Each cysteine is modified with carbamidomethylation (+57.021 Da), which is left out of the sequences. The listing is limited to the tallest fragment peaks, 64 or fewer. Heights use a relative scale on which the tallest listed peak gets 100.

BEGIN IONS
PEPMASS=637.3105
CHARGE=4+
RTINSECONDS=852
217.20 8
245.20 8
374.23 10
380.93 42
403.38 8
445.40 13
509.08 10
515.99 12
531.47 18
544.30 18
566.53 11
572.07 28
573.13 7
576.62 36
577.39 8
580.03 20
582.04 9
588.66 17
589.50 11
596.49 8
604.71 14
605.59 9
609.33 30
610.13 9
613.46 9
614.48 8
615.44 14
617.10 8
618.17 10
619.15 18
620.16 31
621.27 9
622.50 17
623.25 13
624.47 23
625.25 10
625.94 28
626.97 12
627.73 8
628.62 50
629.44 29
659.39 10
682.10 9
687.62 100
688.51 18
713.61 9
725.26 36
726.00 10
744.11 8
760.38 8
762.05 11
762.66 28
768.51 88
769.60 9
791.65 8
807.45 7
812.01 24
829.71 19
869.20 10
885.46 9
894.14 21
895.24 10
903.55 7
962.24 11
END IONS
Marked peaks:
403.38	y3+ +VER
659.39	y6+ +GAK
760.38	y7+ +T
380.93	y7++
445.40	y8++ +E
768.51	y15++
869.20	y18++ +GGS
962.24	y20++ +GE
687.62	y21+++ +H
245.20	b2+ +LM
374.23	b3+ +E
829.71	b17++
894.14	b18++ +E
791.65	b24+++
217.20	a2+
531.47	y4+ or y10++
725.26	y14++ or y22+++
812.01	y16++ or y24+++
Call: LMELHGEGGSSGKTTGDETGAKVER
Match confidence: confident, 99%
Other contenders: n/a
Error: +2.0 ppm; Explained intensity: 39%; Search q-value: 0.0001; Precursor neutral mass: 2545.213 Da; Stretches of unproven order: L1-M2, G6-E7, G8-S10, S11-D17, G20-K22, V23-E24

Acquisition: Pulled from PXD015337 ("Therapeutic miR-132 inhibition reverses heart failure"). Sample: Rattus norvegicus. The sample: material: neonatal rat cardiomyocytes, membrane protein fraction. The digest was prepared with trypsin. The instrument used was Orbitrap Fusion Lumos. The fragment scans are low resolution (about ±0.5 m/z).